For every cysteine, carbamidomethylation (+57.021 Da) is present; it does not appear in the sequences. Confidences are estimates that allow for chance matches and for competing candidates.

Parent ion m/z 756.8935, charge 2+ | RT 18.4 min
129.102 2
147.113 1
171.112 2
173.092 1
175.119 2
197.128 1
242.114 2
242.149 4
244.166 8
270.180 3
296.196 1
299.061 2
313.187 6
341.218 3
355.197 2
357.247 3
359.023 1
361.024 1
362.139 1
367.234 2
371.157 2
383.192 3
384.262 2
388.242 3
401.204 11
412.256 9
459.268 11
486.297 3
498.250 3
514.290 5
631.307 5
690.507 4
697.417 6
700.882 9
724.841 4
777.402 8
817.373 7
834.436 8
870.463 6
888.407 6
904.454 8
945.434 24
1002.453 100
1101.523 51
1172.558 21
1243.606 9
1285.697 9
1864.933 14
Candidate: VAVAAVGGAGEGDGLGGR (0.99)
Monoisotopic mass: 1511.7692 Da
Share of listed intensity explained: 67%
Backbone bonds with an ion: 11 of 17
Protein: Translocase of chloroplast 159/132 membrane anchor domain-containing protein (CHLRE_17g707500v5, A0A2K3CPC6)
Species: Chlamydomonas reinhardtii
Neutral mass: 1511.772 Da
Explained peaks: 171.112: b2 | 175.119: y1 | 242.149: AVA internal | 270.180: b3 | 313.187: AVAA internal | 341.218: b4 | 384.262: a5 | 412.256: b5 | 459.268: y5 | 631.307: y7 | 817.373: y9 | 888.407: y10 | 945.434: y11 | 1002.453: y12 | 1101.523: y13 | 1172.558: y14 | 1243.606: y15

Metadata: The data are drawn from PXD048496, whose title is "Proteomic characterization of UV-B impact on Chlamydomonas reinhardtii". The analysed material came from Chlamydomonas reinhardtii. Experimental condition: material: cells, membrane-enriched pellet; treatment: control (UV-B blocked); time: 16 h; medium: High Salt Medium. The proteins underwent trypsin digestion. The experiment used Q Exactive HF as its mass spectrometer.